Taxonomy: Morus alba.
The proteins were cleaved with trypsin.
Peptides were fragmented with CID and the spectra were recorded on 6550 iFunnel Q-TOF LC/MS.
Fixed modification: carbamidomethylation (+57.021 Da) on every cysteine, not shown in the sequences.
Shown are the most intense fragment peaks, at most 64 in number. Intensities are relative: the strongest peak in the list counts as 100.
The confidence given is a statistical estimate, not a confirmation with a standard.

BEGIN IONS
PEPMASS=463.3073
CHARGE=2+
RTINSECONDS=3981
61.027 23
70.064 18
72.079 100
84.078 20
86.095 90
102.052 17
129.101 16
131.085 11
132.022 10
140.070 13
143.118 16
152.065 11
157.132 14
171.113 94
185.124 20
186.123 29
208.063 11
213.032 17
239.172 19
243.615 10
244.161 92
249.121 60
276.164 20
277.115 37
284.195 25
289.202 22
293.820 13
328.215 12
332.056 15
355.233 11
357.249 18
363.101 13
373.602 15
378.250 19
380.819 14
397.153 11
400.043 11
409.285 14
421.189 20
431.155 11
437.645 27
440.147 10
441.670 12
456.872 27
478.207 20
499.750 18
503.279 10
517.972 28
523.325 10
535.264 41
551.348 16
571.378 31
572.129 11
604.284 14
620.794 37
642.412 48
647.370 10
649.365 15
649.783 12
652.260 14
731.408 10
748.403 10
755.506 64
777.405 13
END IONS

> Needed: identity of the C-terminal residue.
It is lysine (K).

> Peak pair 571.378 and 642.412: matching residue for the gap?
The distance between the peaks is 71.034, which fits the residue mass of alanine (A), 71.037.

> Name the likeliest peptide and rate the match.
- VAIAITIPK (confident, 98%)

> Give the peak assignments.
- y2, 244.161
- y3, 357.249
- y5, 571.378
- y6, 642.412
- y7, 755.506
- y7^2, 378.250
- b2, 171.113
- b3, 284.195
- b4, 355.233
- y1-H2O, 129.101
- b6-H2O, 551.348
- a2, 143.118
- immonium P, 70.064
- immonium V, 72.079
- immonium L/I, 86.095

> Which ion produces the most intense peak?
The ion immonium V accounts for m/z 72.079: the immonium ion of valine.

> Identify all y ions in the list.
y2, y3, y5, y6 and y7.

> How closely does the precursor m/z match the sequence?
Using the theoretical m/z of 463.3077, one obtains an error of -0.8 ppm.